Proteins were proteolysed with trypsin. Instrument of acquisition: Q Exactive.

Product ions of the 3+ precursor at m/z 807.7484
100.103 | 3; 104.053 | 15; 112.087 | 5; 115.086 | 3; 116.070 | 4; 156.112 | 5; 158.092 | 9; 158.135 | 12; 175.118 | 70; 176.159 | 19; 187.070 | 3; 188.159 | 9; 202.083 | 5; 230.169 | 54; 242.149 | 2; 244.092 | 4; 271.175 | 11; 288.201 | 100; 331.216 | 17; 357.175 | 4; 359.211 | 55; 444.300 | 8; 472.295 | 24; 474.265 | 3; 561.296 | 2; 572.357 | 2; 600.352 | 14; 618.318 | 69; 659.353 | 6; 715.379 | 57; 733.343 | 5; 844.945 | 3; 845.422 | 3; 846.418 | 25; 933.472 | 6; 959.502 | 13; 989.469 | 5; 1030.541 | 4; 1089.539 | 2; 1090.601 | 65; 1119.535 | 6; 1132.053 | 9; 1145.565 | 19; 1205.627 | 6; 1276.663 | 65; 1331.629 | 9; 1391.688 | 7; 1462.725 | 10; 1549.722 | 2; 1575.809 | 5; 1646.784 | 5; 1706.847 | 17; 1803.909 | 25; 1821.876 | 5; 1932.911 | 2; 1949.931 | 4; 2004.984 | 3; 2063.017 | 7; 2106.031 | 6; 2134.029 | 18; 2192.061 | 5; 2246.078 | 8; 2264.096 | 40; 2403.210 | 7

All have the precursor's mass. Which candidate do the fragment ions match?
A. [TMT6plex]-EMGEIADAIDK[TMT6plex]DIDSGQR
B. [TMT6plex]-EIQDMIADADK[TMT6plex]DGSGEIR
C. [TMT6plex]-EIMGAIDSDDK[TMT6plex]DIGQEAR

Option B, [TMT6plex]-EIQDMIADADK[TMT6plex]DGSGEIR. b and y ions matched: 3 for A, 29 for B and 7 for C.

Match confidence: almost certain, 99%
Fragment annotation: 104.05 [imm M], 112.09 [imm R-NH3], 158.09 [y1-NH3], 175.12 [y1], 187.07 [internal-AD], 202.08 [internal-GSG], 230.17 [tag ion], 242.15 [internal-IQ], 244.09 [internal-QD], 271.18 [y2-NH3], 288.20 [y2], 331.22 [a1], 357.18 [internal-IQD], 359.21 [b1], 444.30 [a2], 472.30 [b2], 474.27 [y4], 561.30 [y5], 572.36 [a3], 600.35 [b3], 618.32 [y6], 659.35 [internal-DADK[TMT6plex]], 715.38 [b4], 733.34 [y7], 844.95 [b11++], 845.42 [y14-NH3++], 846.42 [b5], 959.50 [b6], 1030.54 [b7], 1090.60 [y8], 1145.57 [b8], 1205.63 [y9], 1276.66 [y10], 1331.63 [b10], 1391.69 [y11], 1462.73 [y12], 1575.81 [y13], 1706.85 [y14], 1803.91 [b12], 1821.88 [y15], 1932.91 [y16-NH3], 1949.93 [y16], 2004.98 [b15], 2063.02 [y17], 2106.03 [a16], 2134.03 [b16]